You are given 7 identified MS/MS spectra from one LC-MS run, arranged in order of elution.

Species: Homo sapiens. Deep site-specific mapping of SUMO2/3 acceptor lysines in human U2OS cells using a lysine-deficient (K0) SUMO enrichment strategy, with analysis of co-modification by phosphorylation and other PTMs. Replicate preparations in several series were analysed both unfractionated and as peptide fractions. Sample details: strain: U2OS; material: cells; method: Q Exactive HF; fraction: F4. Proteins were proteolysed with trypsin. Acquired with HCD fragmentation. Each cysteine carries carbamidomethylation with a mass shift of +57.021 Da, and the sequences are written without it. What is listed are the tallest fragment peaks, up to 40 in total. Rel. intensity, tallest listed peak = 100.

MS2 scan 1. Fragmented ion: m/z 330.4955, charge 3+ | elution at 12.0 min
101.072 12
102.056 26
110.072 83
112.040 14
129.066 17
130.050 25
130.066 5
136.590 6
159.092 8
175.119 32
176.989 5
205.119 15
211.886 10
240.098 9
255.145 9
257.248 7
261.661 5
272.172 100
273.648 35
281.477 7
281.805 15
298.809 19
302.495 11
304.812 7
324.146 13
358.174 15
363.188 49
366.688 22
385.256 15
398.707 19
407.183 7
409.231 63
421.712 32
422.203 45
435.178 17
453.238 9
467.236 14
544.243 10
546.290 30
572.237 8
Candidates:
* [+42.0106]-SQWHHPR [confident]
Molecular formula: C44H60N16O11
Calculated monoisotopic mass: 988.4627 Da
Cleavages seen: 6 of 6
Organism: Homo sapiens
Order taken from the database: none
Peaks accounted for:
101.072: Q immonium
102.056: a(1)
110.072: H immonium
130.050: b(1)
136.590: y(2)^2
159.092: W immonium
175.119: y(1)
205.119: y(3)^2
240.098: b(2)-H2O
255.145: y(2)-NH3
272.172: y(2)
273.648: y(4)^2
324.146: internal WH
358.174: y(5)-NH3^2
366.688: y(5)^2
409.231: y(3)
422.203: y(6)-NH3^2
546.290: y(4)

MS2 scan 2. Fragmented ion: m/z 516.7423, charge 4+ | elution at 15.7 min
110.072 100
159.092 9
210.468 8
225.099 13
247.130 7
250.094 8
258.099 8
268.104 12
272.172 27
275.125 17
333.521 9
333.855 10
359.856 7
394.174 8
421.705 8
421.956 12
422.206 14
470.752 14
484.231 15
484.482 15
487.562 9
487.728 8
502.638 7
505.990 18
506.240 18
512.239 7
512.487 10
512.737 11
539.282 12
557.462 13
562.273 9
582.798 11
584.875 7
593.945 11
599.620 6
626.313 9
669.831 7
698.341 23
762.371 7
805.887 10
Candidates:
* [+43.0058]-SHWSQGSSSHASRPQEPR [confident]
Molecular formula: C84H126N32O30
Calculated monoisotopic mass: 2062.9318 Da
Cleavages seen: 11 of 17
Organism: Homo sapiens
Order taken from the database: A11-E16, P17-R18
Peaks accounted for:
110.072: H immonium
159.092: W immonium
225.099: internal SH
250.094: b(2)-H2O
268.104: b(2)
272.172: y(2)
359.856: y(9)^3
470.752: y(8)^2
484.231: y(17)^4
484.482: y(17)^4 isotope
512.239: p-H2O^4
512.487: p-NH3^4
512.737: p-NH3^4 isotope
539.282: y(9)^2
582.798: y(10)^2
599.620: y(16)^3
626.313: y(11)^2
669.831: y(12)^2
698.341: y(13)^2
762.371: y(14)^2
805.887: y(15)^2

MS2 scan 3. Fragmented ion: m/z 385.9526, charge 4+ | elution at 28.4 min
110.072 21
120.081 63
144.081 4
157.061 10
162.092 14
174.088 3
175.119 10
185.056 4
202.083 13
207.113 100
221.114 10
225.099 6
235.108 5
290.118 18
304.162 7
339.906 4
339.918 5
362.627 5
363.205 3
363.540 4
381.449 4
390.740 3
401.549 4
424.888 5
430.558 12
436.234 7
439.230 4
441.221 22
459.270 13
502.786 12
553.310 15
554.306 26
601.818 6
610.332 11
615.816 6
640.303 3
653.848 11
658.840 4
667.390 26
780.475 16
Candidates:
* SFSNTSHLIIHER [confident]
Molecular formula: C67H105N21O21
Calculated monoisotopic mass: 1539.7794 Da
Cleavages seen: 11 of 12
Organism: Homo sapiens
Order taken from the database: S1-F2
Peaks accounted for:
110.072: H immonium
120.081: F immonium
174.088: internal SN-CO
175.119: y(1)
202.083: internal SN
207.113: a(2)
221.114: y(3)^2
225.099: internal SH
235.108: b(2)
304.162: y(2)
381.449: p-H2O^4
390.740: y(6)^2
436.234: y(11)^3
439.230: internal TSHL
441.221: y(3)
459.270: y(7)^2
502.786: y(8)^2
553.310: y(9)^2
554.306: y(4)
601.818: y(10)-NH3^2
610.332: y(10)^2
653.848: y(11)^2
667.390: y(5)
780.475: y(6)

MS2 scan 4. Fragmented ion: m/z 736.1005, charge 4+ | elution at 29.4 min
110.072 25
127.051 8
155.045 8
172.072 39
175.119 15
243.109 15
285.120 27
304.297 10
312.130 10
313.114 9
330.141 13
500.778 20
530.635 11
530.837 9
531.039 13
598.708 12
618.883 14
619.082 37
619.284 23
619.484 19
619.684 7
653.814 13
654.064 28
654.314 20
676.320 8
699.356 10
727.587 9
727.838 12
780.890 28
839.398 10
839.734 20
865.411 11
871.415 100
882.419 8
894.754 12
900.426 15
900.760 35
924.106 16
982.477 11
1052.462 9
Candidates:
* GNASPGAATHDSLSDYGPQDSRPTPMRR [fairly confident]
Molecular formula: C120H189N41O44S
Calculated monoisotopic mass: 2940.3533 Da
Cleavages seen: 7 of 27
Organism: Homo sapiens
Order taken from the database: G1-N2, P5-D15, G17-D20, S21-R27
Peaks accounted for:
110.072: H immonium
155.045: b(2)-NH3
172.072: b(2)
175.119: y(1)
243.109: b(3)
312.130: b(4)-H2O
313.114: b(4)-NH3
330.141: b(4)
500.778: y(8)^2
699.356: y(12)^2
780.890: y(13)^2
871.415: y(24)^3
900.426: y(25)^3
900.760: y(25)^3 isotope
924.106: y(26)^3

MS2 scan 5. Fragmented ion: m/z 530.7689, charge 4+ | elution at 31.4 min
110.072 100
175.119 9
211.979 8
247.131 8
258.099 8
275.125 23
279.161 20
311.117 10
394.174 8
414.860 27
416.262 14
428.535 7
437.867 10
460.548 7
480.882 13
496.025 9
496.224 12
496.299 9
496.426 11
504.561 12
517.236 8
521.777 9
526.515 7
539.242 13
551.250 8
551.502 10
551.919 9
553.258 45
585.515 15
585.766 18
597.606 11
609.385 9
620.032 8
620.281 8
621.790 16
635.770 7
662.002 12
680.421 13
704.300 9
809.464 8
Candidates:
* HFRYEEASGPHEALAHLR [fairly confident]
Molecular formula: C94H138N30O27
Calculated monoisotopic mass: 2119.0348 Da
Cleavages seen: 6 of 17
Organism: Homo sapiens
Order taken from the database: H1-G9, P10-H11, A15-L17
Peaks accounted for:
110.072: H immonium
175.119: y(1)
437.867: b(11)^3
480.882: b(12)^3
496.299: y(4)
504.561: b(13)^3
526.515: p-NH3^4
539.242: b(9)^2
609.385: y(5)
680.421: y(6)
809.464: y(7)

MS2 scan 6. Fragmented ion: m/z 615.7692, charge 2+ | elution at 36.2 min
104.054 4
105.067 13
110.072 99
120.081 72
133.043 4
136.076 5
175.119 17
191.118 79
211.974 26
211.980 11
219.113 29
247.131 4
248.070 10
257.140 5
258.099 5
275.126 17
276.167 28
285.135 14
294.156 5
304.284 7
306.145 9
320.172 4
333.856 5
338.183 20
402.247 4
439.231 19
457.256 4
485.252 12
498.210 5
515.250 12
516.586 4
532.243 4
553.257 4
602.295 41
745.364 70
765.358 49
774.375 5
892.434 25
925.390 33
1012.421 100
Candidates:
* AFSCYYYTR [confident]
Molecular formula: C57H75N13O16S
Calculated monoisotopic mass: 1229.5175 Da
Cleavages seen: 7 of 8
Organism: Homo sapiens
Order taken from the database: A1-F2
Peaks accounted for:
120.081: F immonium
133.043: C(cam) immonium
136.076: Y immonium
175.119: y(1)
191.118: a(2)
219.113: b(2)
248.070: internal SC
276.167: y(2)
306.145: b(3)
439.231: y(3)
602.295: y(4)
765.358: y(5)
925.390: y(6)
1012.421: y(7)

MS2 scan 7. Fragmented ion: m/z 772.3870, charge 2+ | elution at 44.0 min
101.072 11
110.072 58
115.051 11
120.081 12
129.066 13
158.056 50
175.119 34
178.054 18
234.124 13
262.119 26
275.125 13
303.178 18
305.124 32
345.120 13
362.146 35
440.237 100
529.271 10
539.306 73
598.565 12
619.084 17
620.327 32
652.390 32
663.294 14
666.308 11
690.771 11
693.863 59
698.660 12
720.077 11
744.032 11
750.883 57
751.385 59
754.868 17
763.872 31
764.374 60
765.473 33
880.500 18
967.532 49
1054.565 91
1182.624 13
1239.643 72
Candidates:
* [+43.0058]-NFGQSSDLLVHQR [confident]
Molecular formula: C65H102N22O22
Calculated monoisotopic mass: 1542.7539 Da
Cleavages seen: 12 of 12
Organism: Homo sapiens
Order taken from the database: none
Peaks accounted for:
101.072: Q immonium
110.072: H immonium
120.081: F immonium
158.056: b(1)
175.119: y(1)
303.178: y(2)
305.124: b(2)
345.120: b(3)-NH3
362.146: b(3)
440.237: y(3)
539.306: y(4)
620.327: y(11)^2
652.390: y(5)
693.863: y(12)^2
763.872: p-NH3^2
765.473: y(6)
880.500: y(7)
967.532: y(8)
1054.565: y(9)
1182.624: y(10)
1239.643: y(11)